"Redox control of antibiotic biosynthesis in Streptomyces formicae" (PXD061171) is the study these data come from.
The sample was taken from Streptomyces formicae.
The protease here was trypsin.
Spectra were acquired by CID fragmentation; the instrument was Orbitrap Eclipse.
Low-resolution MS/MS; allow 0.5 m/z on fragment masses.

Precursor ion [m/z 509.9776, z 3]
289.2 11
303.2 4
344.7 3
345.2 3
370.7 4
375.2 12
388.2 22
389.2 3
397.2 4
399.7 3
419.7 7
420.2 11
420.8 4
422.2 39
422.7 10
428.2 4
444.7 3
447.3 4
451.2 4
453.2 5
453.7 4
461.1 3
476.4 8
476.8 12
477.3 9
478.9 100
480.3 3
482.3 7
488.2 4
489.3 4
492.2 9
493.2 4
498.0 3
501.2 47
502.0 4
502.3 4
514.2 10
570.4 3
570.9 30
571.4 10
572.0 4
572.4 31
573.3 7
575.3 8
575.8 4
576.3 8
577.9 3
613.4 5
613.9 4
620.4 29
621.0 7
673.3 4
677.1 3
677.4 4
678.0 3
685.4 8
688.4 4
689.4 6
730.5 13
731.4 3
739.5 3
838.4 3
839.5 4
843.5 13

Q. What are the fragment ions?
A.
289.2	y_2
388.2	y_3
501.2	y_4
572.4	y_5
685.4	y_6
399.7	y_7(2+)
447.3	b_2
730.5	b_5
843.5	b_6
422.2	b_6(2+)
478.9	b_7(2+)
514.2	b_8(2+)
570.9	b_9(2+)
620.4	b_10(2+)
389.2	y_3 13C
573.3	y_5 13C
731.4	b_5 13C

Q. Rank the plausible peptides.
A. [+304.2071]-AAPGELLAIVNR - near certain

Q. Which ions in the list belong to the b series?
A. b2, b5, b6, b7, b8, b9 and b10.

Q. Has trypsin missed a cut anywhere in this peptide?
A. Zero.